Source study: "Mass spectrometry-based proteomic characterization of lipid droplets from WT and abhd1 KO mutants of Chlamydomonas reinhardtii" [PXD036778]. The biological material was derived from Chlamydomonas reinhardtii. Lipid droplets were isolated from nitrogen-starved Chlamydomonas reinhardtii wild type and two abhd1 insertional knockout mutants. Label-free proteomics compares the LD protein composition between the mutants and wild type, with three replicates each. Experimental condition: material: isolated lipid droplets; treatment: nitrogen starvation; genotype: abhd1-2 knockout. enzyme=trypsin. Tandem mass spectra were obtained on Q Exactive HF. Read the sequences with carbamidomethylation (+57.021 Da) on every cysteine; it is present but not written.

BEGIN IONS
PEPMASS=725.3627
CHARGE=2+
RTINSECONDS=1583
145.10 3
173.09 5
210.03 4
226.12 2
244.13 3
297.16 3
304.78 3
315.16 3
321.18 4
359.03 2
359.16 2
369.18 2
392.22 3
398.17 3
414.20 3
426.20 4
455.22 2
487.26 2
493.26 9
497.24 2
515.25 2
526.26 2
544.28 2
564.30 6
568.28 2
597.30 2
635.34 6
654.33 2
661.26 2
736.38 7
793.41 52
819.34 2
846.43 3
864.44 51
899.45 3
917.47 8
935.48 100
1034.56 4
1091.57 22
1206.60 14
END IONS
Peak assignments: 935.48 = y11, 793.41 = y9, 864.44 = y10, 1091.57 = y13, 1206.60 = y14, 493.26 = y5, 917.47 = y11-H2O, 736.38 = y8, 564.30 = y6, 635.34 = y7, 173.09 = b2, 321.18 = y3, 846.43 = y10-H2O, 392.22 = y4, 398.17 = b5-H2O, 145.10 = a2, 244.13 = b3, 497.24 = b6-H2O, 226.12 = b3-H2O, 359.16 = b4, 568.28 = b7-H2O, 515.25 = b6
First choice: TAADGVAAGTAATASSK [0.99]
Mods: none
Molecular formula: C58H100N18O25
Monoisotopic mass: 1448.7107 Da
Precursor error: +0.1 ppm
Explained intensity: 87%
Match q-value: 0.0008
Peptide ends: one end was not made by the enzyme
Residues the ladder does not order: T1-A2, G5-V6, S15-K17